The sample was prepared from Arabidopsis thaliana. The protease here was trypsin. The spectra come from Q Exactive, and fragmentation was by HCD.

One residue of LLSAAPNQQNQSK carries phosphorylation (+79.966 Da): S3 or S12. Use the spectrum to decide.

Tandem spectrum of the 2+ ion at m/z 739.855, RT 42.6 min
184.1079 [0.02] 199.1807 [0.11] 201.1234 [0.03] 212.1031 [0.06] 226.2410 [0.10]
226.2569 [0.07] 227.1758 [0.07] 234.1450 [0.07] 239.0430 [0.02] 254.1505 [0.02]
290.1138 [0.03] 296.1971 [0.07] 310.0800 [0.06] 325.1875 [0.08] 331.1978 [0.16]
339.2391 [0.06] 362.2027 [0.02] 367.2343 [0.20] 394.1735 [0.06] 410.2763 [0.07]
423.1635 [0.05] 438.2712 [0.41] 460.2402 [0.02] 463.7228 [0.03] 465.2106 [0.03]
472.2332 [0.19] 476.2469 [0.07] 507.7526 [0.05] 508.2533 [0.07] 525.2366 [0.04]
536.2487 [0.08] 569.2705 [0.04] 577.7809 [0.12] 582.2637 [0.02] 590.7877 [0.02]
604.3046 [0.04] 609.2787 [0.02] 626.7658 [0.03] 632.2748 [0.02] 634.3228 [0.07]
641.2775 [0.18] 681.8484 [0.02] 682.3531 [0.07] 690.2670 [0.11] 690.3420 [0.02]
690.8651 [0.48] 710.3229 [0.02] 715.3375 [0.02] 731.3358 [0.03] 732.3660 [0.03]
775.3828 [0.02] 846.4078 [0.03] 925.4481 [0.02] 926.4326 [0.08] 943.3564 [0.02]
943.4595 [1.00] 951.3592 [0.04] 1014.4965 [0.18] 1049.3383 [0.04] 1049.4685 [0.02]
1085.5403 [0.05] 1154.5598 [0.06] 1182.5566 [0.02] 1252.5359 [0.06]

The observation of y8++ at 472.2332, y8 at 943.4595 and y9 at 1014.4965 is consistent with S3 and inconsistent with S12. LLS(ph)AAPNQQNQSK, with S3 as the site.

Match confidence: 0.99
Interpreted peaks: 943.46: y8, 690.87: precursor-H3PO4++, 438.27: b5-H3PO4, 367.23: b4-H3PO4, 472.23: y8++, 1014.50: y9, 577.78: y11-H3PO4++, 199.18: a2, 926.43: y8-NH3, 536.25: b5, 508.25: a5, 234.15: y2, 227.18: b2, 296.20: b3-H3PO4, 634.32: y12-H3PO4++, 476.25: y4, 212.10: internal-PN, 394.17: b3, 1154.56: y11-H3PO4, 310.08: internal-S(ph)AA, 1252.54: y11, 507.75: y9++, 423.16: internal-LS(ph)AA, 1085.54: y10, 604.30: y5, 846.41: y7, 732.37: y6, 465.21: b4, 463.72: y8-NH3++, 626.77: y11++, 731.34: precursor-NH3++, 925.45: y8-H2O, 710.32: internal-PNQQNQ, 582.26: internal-PNQQN, 715.34: y6-NH3, 184.11: internal-PN-CO, 239.04: internal-S(ph)A, 362.20: y3